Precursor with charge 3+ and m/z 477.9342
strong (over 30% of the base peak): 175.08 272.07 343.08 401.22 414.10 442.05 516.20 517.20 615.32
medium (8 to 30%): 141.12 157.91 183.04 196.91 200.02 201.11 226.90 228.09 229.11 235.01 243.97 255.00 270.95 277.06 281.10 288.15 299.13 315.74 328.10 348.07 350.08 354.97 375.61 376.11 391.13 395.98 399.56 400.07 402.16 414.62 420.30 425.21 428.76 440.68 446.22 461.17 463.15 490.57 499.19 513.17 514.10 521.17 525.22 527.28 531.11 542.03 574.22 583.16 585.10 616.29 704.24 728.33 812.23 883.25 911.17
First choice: IQSM(ox)LDIVDLIR
Certainty: secure
Precursor error: +0.3 ppm | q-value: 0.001
Interpreted peaks: 175.08 is y1, 201.11 is y3^2+, 288.15 is y2, 401.22 is y3, 402.16 is y3 M+1, 499.19 is y4-17, 516.20 is y4 or b9^2+, 615.32 is y5, 616.29 is y5 M+1, 704.24 is b6, 728.33 is y6

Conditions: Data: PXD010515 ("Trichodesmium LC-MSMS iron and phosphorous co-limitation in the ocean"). Sample from Trichodesmium erythraeum IMS101. Conditions of this sample: strain: IMS101. Cleavage enzyme: trypsin. Mass spectrometer: Orbitrap Fusion. Low-resolution MS/MS; allow 0.5 m/z on fragment masses.